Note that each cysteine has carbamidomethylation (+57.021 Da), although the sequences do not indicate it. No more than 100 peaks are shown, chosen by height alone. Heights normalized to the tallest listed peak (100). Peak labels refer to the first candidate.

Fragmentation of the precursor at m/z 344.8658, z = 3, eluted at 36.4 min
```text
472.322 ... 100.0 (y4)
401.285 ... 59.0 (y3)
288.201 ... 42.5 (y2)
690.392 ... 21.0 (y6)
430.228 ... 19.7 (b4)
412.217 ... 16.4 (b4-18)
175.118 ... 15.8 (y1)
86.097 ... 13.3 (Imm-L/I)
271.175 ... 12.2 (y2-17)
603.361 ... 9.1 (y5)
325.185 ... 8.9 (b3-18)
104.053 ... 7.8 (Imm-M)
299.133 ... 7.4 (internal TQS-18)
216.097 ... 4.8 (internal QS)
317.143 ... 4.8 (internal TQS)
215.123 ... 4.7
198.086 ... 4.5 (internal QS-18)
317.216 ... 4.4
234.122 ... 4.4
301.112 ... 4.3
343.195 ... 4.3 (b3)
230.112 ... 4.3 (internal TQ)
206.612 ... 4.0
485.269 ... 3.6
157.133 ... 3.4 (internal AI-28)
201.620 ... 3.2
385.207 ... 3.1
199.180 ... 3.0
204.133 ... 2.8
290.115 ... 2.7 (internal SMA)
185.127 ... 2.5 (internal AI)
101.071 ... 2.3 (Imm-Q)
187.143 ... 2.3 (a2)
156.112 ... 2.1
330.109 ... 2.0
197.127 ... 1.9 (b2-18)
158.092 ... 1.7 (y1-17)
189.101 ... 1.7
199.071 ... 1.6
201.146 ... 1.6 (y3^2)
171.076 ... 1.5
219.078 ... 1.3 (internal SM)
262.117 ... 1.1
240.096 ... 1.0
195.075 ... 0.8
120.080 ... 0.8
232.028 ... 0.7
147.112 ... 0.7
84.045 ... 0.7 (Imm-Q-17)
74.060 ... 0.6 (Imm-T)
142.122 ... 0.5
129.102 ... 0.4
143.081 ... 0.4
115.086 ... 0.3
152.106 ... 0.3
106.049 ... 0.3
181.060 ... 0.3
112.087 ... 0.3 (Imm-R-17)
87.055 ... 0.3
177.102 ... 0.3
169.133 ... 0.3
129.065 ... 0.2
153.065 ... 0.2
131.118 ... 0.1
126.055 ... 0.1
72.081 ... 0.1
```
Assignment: LTQSMAIIR - 0.99
Mods: none
Molecular formula: C44H81N13O13S
Precursor error: -4.0 ppm
Explained intensity: 87%
Cleavages seen: 6 of 8
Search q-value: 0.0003

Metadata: The sample was obtained from Solanum tuberosum. GST-StBPA incubated with MBP-StBAK1 kinase domain (30°C, 40 min); FASP digestion with DTT/IAM and trypsin; nanoAcquity nanoLC on a C18 column with a 65 min gradient; Q Exactive, data-dependent top-10 MS/MS. Recorded for this sample: material: recombinant protein (GST-StBPA) in vitro kinase reaction; treatment: MBP-StBAK1 kinase domain. Proteins were digested with trypsin. Instrument | Q Exactive.